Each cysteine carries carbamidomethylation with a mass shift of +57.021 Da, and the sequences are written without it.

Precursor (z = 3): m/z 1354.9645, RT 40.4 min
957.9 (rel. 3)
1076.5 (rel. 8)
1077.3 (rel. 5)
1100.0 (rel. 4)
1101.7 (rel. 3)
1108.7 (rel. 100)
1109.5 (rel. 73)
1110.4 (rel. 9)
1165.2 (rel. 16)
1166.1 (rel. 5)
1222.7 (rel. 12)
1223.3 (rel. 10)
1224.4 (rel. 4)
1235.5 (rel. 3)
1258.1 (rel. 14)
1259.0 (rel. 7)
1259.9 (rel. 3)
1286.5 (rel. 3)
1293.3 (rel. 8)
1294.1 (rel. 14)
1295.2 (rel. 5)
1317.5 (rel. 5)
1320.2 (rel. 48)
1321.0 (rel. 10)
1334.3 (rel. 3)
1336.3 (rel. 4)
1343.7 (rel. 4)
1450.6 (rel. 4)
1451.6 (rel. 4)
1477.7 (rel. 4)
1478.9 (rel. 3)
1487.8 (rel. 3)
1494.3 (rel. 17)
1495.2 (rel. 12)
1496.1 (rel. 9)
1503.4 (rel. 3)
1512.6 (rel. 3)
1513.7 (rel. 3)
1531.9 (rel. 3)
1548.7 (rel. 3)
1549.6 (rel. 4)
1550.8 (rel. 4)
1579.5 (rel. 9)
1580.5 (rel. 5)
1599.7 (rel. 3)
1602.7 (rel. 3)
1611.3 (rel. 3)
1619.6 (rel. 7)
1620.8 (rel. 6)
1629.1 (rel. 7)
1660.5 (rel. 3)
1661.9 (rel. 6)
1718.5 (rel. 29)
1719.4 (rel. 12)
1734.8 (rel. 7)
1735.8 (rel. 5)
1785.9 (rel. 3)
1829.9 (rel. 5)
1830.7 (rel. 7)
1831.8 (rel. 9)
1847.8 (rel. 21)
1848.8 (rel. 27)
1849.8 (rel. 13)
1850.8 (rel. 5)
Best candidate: IINTSDVYGISSQVAADIPGFENCPTESALAQM(ox)AMM(ox)AK (40%); else IINTSDVYGISSQVAADIPGFENCPTESALAQMAM(ox)M(ox)AK (30%); else IINTSDVYGISSQVAADIPGFENCPTESALAQM(ox)AM(ox)MAK (15%)
Localization is not certain.
Source protein: Trimethylamine methyltransferase (B2M23_02255, A0AAC9QRJ9) | Residues: 122-159 | Organism: Eubacterium limosum | Observed mass: 4061.872 Da
Matched peaks for the leading candidate: y20^2 1108.7, b18+i 1848.8, b18 1847.8, y28^2 1494.3, y21^2 1165.2, y23^2 1258.1, y22^2 1222.7, b18-17+i 1831.8, y30^2 1579.5, b10 1076.5, b16 1619.6, b18-17 1830.7, b17 1734.8, b10+i 1077.3, b17+i 1735.8, b18-18 1829.9, b14 1477.7, y27^2 1450.6, b31^2 1611.3, b15 1548.7

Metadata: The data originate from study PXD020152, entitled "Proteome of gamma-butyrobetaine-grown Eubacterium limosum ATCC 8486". Species of origin: Eubacterium limosum. Experimental condition: strain: ATCC 8486; genome: CP019962.1; material: cells; treatment: gamma-butyrobetaine as growth substrate; dose: 50 mM; medium: defined anaerobic low salt medium. Protein cleavage by trypsin. For these measurements the instrument was Orbitrap Fusion. The fragment scans are low resolution (about ±0.5 m/z).